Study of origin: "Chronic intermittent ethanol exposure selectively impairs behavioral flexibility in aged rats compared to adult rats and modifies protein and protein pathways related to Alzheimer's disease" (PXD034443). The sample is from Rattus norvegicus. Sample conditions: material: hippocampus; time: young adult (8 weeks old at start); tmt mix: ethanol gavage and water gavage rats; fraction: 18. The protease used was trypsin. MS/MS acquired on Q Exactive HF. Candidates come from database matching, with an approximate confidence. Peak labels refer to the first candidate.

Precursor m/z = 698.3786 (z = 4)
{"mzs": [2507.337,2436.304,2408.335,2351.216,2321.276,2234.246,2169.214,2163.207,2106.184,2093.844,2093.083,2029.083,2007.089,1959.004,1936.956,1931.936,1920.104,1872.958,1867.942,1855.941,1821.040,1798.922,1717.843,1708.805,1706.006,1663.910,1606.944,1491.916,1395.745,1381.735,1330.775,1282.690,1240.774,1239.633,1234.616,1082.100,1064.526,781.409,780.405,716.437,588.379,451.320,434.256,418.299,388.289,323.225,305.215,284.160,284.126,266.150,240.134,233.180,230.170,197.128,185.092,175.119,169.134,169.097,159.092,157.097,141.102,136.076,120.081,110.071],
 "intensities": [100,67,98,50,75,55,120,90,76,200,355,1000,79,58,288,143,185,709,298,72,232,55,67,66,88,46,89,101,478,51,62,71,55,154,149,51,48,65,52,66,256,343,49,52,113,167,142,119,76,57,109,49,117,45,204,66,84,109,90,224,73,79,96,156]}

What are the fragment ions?
451.320 y1 +K[+304.2071], 588.379 y2 +H, 716.437 y3 +Q, 1491.916 y7, 1606.944 y8 +D, 1706.006 y9 +V, 1821.040 y10 +D, 1920.104 y11 +V, 2106.184 y12 +W, 2163.207 y13 +G, 1082.100 y13++, 2234.246 y14 +A, 2321.276 y15 +S, 2436.304 y16 +D, 2507.337 y17 +A, 185.092 b2 +SP, 284.160 b3 +V, 266.150 b3-H2O, 157.097 a2, 1395.745 p++, 110.071 imm. H, 159.092 imm. W, 305.215 whole tag

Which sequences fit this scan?
1. SPVADSAGWVDVDK[+304.2071]ETLQHK[+304.2071], near certain

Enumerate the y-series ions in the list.
y1, y2, y3, y7, y8, y9, y10, y11, y12, y13, y14, y15, y16 and y17.

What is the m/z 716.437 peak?
The ion at m/z 716.437 is y3, corresponding to the last 3 residues (QHK), charge 1+.

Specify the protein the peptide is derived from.
Sulfide:quinone oxidoreductase, mitochondrial (Sqor, A0A9K3Y7D1), residues 307 to 326.